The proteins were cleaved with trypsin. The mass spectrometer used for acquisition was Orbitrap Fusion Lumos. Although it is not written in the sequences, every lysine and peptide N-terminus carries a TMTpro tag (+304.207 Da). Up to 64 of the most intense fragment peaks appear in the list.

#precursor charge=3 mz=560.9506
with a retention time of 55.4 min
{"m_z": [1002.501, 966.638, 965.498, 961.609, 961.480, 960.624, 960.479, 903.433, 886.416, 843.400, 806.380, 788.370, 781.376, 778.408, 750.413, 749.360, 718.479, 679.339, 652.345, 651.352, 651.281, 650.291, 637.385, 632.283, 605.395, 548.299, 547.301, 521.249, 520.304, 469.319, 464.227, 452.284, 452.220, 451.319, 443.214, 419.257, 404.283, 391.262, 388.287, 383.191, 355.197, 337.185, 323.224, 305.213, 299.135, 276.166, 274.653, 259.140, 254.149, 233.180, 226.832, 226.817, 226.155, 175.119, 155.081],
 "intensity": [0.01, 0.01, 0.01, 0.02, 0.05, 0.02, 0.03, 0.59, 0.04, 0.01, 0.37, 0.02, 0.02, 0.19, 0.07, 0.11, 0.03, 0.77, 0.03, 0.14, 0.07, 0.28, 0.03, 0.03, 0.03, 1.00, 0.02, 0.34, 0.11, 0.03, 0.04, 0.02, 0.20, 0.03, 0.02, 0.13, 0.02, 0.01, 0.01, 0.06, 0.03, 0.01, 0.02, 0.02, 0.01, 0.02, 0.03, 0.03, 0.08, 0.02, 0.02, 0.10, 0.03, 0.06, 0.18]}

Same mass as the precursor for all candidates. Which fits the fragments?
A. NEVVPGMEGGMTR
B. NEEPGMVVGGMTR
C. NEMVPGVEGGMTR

Select C (NEMVPGVEGGMTR). Looking at matched b and y ions, we get 7 for A, 6 for B and 14 for C.

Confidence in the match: confident
Matched peaks: 155.081 internal PG; 175.119 y1; 254.149 internal VPG; 259.140 y2-NH3; 276.166 y2; 305.213 intact tag; 383.191 internal PGVE; 391.262 a1; 419.257 b1; 443.214 y9-H2O(2+); 452.220 y9(2+); 464.227 y4; 520.304 a2; 521.249 y5; 548.299 b2; 632.283 y6-H2O; 650.291 y6; 679.339 b3; 749.360 y7; 750.413 a4; 778.408 b4; 788.370 y8-H2O; 806.380 y8; 903.433 y9; 1002.501 y10